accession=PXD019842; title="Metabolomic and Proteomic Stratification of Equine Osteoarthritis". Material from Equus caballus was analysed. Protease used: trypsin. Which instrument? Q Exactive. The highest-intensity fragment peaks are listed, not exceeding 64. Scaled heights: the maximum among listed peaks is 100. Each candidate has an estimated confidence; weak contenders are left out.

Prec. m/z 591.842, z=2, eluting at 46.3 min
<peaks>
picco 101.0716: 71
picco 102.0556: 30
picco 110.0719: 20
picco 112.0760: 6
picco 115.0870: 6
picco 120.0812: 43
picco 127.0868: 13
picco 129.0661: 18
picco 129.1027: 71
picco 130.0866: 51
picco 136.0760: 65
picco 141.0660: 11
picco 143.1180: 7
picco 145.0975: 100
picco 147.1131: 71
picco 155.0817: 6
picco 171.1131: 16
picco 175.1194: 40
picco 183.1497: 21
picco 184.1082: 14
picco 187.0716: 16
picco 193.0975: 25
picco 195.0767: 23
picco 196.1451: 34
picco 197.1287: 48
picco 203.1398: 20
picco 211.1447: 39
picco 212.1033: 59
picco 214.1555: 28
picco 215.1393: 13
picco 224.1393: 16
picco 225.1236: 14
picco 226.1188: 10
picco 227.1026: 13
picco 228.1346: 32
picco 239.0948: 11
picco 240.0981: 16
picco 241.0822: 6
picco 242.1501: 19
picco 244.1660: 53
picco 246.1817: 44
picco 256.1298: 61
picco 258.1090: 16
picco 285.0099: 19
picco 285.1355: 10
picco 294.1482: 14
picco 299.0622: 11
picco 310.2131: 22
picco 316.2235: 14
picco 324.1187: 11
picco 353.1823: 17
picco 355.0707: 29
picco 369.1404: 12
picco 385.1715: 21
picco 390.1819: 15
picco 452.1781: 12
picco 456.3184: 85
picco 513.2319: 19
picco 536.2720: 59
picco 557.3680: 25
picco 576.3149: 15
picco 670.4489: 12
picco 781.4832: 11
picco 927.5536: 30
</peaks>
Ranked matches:
  [Delta:H(2)C(2)]-TQEQLTPLVK, very likely
Mods: an acetaldehyde adduct on the N-terminus
Calculated mass: 1181.6656 Da
Explained intensity: 37%
Bond coverage: 7 of 9
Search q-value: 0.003
Protein match: Apolipoprotein A-II (APOA2, P83704)
Species: Equus caballus
Order taken from the database: T1-Q2, P7-L8
What each peak is:
<peaks>
picco 101.0716: 71 [Imm-Q]
picco 102.0556: 30 [Imm-E]
picco 110.0719: 20 [unassigned]
picco 112.0760: 6 [unassigned]
picco 115.0870: 6 [unassigned]
picco 120.0812: 43 [unassigned]
picco 127.0868: 13 [unassigned]
picco 129.0661: 18 [unassigned]
picco 129.1027: 71 [y1-18]
picco 130.0866: 51 [y1-17]
picco 136.0760: 65 [unassigned]
picco 141.0660: 11 [unassigned]
picco 143.1180: 7 [unassigned]
picco 145.0975: 100 [unassigned]
picco 147.1131: 71 [y1]
picco 155.0817: 6 [unassigned]
picco 171.1131: 16 [unassigned]
picco 175.1194: 40 [unassigned]
picco 183.1497: 21 [unassigned]
picco 184.1082: 14 [unassigned]
picco 187.0716: 16 [unassigned]
picco 193.0975: 25 [unassigned]
picco 195.0767: 23 [unassigned]
picco 196.1451: 34 [unassigned]
picco 197.1287: 48 [unassigned]
picco 203.1398: 20 [unassigned]
picco 211.1447: 39 [unassigned]
picco 212.1033: 59 [unassigned]
picco 214.1555: 28 [unassigned]
picco 215.1393: 13 [unassigned]
picco 224.1393: 16 [unassigned]
picco 225.1236: 14 [unassigned]
picco 226.1188: 10 [unassigned]
picco 227.1026: 13 [unassigned]
picco 228.1346: 32 [a2]
picco 239.0948: 11 [unassigned]
picco 240.0981: 16 [unassigned]
picco 241.0822: 6 [unassigned]
picco 242.1501: 19 [unassigned]
picco 244.1660: 53 [unassigned]
picco 246.1817: 44 [y2]
picco 256.1298: 61 [b2]
picco 258.1090: 16 [unassigned]
picco 285.0099: 19 [unassigned]
picco 285.1355: 10 [unassigned]
picco 294.1482: 14 [unassigned]
picco 299.0622: 11 [unassigned]
picco 310.2131: 22 [PLV internal]
picco 316.2235: 14 [unassigned]
picco 324.1187: 11 [unassigned]
picco 353.1823: 17 [unassigned]
picco 355.0707: 29 [unassigned]
picco 369.1404: 12 [unassigned]
picco 385.1715: 21 [b3]
picco 390.1819: 15 [unassigned]
picco 452.1781: 12 [unassigned]
picco 456.3184: 85 [y4]
picco 513.2319: 19 [b4]
picco 536.2720: 59 [unassigned]
picco 557.3680: 25 [y5]
picco 576.3149: 15 [unassigned]
picco 670.4489: 12 [y6]
picco 781.4832: 11 [y7-17]
picco 927.5536: 30 [y8]
</peaks>